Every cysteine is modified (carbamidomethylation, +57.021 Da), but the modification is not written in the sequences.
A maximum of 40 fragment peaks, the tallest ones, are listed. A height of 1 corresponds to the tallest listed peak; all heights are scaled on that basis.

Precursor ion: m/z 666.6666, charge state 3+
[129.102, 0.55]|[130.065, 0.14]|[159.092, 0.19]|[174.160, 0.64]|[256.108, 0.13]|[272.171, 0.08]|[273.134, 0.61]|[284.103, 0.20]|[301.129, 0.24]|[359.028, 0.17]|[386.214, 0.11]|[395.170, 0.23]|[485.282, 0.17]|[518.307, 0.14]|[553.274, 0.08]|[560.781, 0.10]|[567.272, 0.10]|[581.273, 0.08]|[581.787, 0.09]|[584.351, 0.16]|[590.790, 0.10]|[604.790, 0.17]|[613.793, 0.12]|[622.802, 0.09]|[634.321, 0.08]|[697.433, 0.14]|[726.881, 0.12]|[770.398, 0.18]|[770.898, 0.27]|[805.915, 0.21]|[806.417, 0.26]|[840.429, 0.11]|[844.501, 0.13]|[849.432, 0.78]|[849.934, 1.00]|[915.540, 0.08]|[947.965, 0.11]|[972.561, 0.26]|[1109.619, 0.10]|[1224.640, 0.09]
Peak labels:
* 272.17 = y2
* 386.21 = y3
* 485.28 = y4
* 584.35 = y5
* 697.43 = y6
* 844.50 = y7
* 915.54 = y8
* 972.56 = y9
* 1109.62 = y10
* 1224.64 = y11
* 726.88 = y13++
* 770.40 = y14++
* 805.92 = y15++
* 849.43 = y16++
* 301.13 = b2
* 840.43 = y16-H2O++
* 284.10 = b2-NH3
* 273.13 = a2
* 159.09 = immonium W
* 770.90 = y14++ iso1
* 806.42 = y15++ iso1
* 849.93 = y16++ iso1
Candidate sequences: {"NWSASVEDHGAFLVVNPR": "secure, 99%"}
Elemental formula: C89H132N26O27
Intensity explained: 64%
Bonds covered: 14 of 17
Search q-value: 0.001
Observed mass: 1996.978 Da
Specificity: one end was not made by the enzyme

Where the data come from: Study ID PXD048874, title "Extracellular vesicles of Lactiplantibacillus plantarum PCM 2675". Sample details: organism: Lactiplantibacillus plantarum; strain: PCM 2675; material: extracellular vesicles; medium: MRS agar. Protease for the digest: trypsin. Measurements were performed with Q Exactive HF as the instrument.